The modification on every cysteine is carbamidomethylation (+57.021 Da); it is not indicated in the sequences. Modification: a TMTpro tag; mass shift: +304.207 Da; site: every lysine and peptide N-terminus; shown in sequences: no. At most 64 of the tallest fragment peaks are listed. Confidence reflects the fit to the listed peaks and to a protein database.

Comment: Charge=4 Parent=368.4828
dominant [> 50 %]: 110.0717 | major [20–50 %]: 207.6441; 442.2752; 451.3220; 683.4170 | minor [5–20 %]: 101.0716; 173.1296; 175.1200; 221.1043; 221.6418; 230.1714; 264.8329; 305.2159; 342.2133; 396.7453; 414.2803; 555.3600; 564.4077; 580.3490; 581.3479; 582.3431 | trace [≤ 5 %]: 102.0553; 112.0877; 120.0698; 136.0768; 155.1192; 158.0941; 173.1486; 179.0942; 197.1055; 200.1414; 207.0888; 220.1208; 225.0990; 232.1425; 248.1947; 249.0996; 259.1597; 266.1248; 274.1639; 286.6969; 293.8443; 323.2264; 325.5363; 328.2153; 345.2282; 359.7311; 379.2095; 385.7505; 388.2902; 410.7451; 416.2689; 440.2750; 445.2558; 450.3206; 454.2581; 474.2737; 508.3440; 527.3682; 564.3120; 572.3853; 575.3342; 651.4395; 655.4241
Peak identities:
101.0716: imm Q
110.0717: imm H
197.1055: int(HS-CO)
207.0888: int(HS-H2O)
221.6418: b1++
225.0990: int(HS)
266.1248: int(QH)
274.1639: b4+++
305.2159: intact tag
342.2133: b3++
379.2095: int(LQH)
385.7505: y4-H2O++
410.7451: b4++
414.2803: a1
442.2752: b1
445.2558: b5-H2O++
451.3220: y1
454.2581: b5++
527.3682: a2
555.3600: b2
564.4077: y2
651.4395: y3
655.4241: a3
683.4170: b3
Top candidate: HLQHSIK, probability 98%
PTMs: only the fixed ones | Calculated mass: 1469.8964 Da | Matched intensity: 60% | Bond coverage: 6 of 6 | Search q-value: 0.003 | Protein match: Adhesion G protein-coupled receptor B3 (Adgrb3, Q80ZF8) | Protein positions: 574-580 | Order not fixed by the main ion series: none

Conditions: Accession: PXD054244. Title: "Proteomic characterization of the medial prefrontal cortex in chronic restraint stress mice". Sample source (organism): Mus musculus. Peptides were generated by digestion with trypsin. The instrument in this experiment was Orbitrap Fusion Lumos.